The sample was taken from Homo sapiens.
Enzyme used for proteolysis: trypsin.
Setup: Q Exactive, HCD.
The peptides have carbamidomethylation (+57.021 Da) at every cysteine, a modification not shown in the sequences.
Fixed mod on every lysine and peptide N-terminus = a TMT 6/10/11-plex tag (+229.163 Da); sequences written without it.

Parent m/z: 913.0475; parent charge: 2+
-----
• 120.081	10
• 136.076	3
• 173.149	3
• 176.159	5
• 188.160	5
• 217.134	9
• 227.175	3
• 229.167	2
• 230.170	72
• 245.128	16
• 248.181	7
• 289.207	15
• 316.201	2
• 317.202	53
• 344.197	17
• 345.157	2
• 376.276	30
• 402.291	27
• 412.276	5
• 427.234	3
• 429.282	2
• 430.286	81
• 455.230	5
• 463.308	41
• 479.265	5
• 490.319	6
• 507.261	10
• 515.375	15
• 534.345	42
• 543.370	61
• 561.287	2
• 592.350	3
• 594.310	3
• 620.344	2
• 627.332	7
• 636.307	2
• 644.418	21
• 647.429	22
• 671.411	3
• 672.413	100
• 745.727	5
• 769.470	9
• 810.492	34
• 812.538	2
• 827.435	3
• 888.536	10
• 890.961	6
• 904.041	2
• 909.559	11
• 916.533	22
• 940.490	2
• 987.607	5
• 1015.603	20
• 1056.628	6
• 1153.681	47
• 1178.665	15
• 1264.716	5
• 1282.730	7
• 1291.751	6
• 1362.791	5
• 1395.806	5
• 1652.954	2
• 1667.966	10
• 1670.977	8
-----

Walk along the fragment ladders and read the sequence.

From precursor m/z 913.0475 and charge 2+, the neutral mass comes to 1824.080 Da.

y series, read from the C-terminus, starting from water plus a proton (19.018):
y1 376.276: +357.258 = K(+229.16)
y2 463.308: +87.032 = S
y3 534.345: +71.037 = A
y4 647.429: +113.084 = L/I
y5 810.492: +163.063 = Y
y6 909.559: +99.067 = V
y7 1056.628: +147.069 = F
y8 1153.681: +97.053 = P
y9 1282.730: +129.049 = E
y10 1395.806: +113.076 = L/I
Remaining mass between the last y ion and MH+: 429.28 = a gap, perhaps L/I + S, or T + V, after taking off the terminal +229.16

b ladder, starting at 1.007 for a proton, read from the N-terminus:
b1 317.202: +316.195 = S with the terminal +229.16
b2 430.286: +113.084 = L/I
b3 543.370: +113.084 = L/I
b4 672.413: +129.043 = E
b5 769.470: +97.057 = P
b6 916.533: +147.063 = F
b7 1015.603: +99.070 = V
b8 1178.665: +163.062 = Y
b9 1291.751: +113.086 = L/I
b10 1362.791: +71.040 = A
Last b ion to MH+ minus water: 444.29 = a gap, perhaps K(+229.16) + S

Result: SLLEPFVYLASK, 1824.080 Da (calculated). These steps cannot tell L from I.

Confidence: firm
Peak identities: {"376.276": "y1 +K", "463.308": "y2 +S", "534.345": "y3 +A", "647.429": "y4 +L", "810.492": "y5 +Y", "909.559": "y6 +V", "1056.628": "y7 +F", "1153.681": "y8 +P", "1282.730": "y9 +E", "1395.806": "y10 +L", "317.202": "b1 +S", "430.286": "b2 +L", "543.370": "b3 +L", "672.413": "b4 +E", "769.470": "b5 +P", "916.533": "b6 +F", "1015.603": "b7 +V", "1178.665": "b8 +Y", "1291.751": "b9 +L", "1362.791": "b10 +A", "1264.716": "y9-H2O", "412.276": "b2-H2O", "289.207": "a1", "402.291": "a2", "515.375": "a3", "644.418": "a4", "888.536": "a6", "987.607": "a7", "904.041": "precursor-H2O 2+", "217.134": "int(PF-CO)", "227.175": "int(LL)", "245.128": "int(PF)", "344.197": "int(PFV)", "507.261": "int(PFVY)", "620.344": "int(PFVYL)", "120.081": "F immonium", "136.076": "Y immonium", "230.170": "intact tag"}